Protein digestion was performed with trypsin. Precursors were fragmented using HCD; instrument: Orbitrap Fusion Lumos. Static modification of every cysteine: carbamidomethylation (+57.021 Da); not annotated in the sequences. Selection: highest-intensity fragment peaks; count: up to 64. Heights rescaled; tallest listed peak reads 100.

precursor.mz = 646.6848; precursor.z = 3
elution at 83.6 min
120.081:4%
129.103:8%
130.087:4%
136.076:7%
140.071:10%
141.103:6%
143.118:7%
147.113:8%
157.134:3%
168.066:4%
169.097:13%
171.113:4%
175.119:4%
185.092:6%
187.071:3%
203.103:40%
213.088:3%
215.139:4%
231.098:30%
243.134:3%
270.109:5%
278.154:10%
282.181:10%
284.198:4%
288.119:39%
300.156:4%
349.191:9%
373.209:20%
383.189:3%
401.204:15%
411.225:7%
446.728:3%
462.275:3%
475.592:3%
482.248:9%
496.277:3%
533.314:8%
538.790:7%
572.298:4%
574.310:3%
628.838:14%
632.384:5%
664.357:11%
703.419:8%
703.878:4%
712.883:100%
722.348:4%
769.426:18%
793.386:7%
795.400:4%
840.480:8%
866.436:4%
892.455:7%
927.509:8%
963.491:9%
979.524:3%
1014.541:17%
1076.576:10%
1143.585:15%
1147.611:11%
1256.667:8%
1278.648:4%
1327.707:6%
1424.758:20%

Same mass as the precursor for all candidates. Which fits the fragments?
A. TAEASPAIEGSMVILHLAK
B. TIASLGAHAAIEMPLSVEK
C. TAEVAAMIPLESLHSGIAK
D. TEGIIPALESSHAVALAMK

Choose D, TEGIIPALESSHAVALAMK. Matching the b and y ions to the spectrum gives 1 for A, 3 for B, 3 for C and 22 for D.

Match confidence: 99%
Explained peaks:
y14(2+) 712.88
a2 203.10
b3 288.12
b2 231.10
y14 1424.76
a4 373.21
y15(2+) 769.43
y10 1014.54
b4 401.20
y11 1143.59
y12(2+) 628.84
PA internal 169.10
y13(2+) 664.36
IPA internal 282.18
y2 278.15
y3 349.19
y7 703.42
y1-H2O 129.10
y12 1256.67
y1 147.11
y8 840.48
y9 927.51
y5 533.31
GI-CO internal 143.12
PALE internal 411.23
y13 1327.71
PA-CO internal 141.10
y6 632.38
b3-H2O 270.11
y14-H2O(2+) 703.88
GI internal 171.11
LE-CO internal 215.14
EGI internal 300.16
y1-NH3 130.09
y11(2+) 572.30
GII internal 284.20
EG internal 187.07
y4 462.28
LE internal 243.13
b2-H2O 213.09
b5-H2O 496.28
b4-H2O 383.19